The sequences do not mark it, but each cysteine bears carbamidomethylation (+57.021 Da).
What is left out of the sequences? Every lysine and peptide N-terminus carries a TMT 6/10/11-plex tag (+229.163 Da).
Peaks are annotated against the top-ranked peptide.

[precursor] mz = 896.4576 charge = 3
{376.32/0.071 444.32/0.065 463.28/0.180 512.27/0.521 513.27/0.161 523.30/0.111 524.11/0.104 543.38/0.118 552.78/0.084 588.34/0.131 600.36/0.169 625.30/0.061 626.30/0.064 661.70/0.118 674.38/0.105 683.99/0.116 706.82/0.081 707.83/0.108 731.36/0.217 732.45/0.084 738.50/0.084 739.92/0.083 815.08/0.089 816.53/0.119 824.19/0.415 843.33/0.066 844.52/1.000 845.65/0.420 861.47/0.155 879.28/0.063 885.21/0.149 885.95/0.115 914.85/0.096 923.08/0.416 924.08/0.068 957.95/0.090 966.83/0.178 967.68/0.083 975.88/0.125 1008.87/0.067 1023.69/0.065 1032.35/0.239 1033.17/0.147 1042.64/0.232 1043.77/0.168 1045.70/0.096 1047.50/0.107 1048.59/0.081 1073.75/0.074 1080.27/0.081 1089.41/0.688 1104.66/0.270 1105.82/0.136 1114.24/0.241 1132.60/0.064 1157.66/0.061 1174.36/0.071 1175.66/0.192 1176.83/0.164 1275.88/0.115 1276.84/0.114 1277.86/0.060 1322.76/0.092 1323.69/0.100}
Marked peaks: 512.27 -> y(4), 625.30 -> y(5), 738.50 -> y(6), 706.82 -> y(12)^2, 957.95 -> y(17)^2, 861.47 -> b(7), 1045.70 -> b(9), 975.88 -> b(17)^2, 1032.35 -> b(18)^2, 513.27 -> y(4) M+1
Call: AISAMASLADDPAQNTYLISYSR
Confidence: 90%
Calculated mass: 2686.3475 Da | Share of listed intensity explained: 16% | Backbone bonds with an ion: 7 of 22 | From protein: E3 ubiquitin-protein ligase (PAPYR_3188, A0ABQ8UN07) | Protein's organism: Paratrimastix pyriformis | Neutral mass: 2686.351 Da

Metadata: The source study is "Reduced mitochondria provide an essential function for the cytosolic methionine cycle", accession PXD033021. The sample derives from Paratrimastix pyriformis. Recorded for this sample: material: cells; tmt channels: differential centrifugation subcellular fractions (LOPIT). The peptides result from digestion with trypsin. Fragmentation: CID; instrument: Orbitrap Fusion. Fragments were measured at unit resolution, so match them within 0.5 m/z.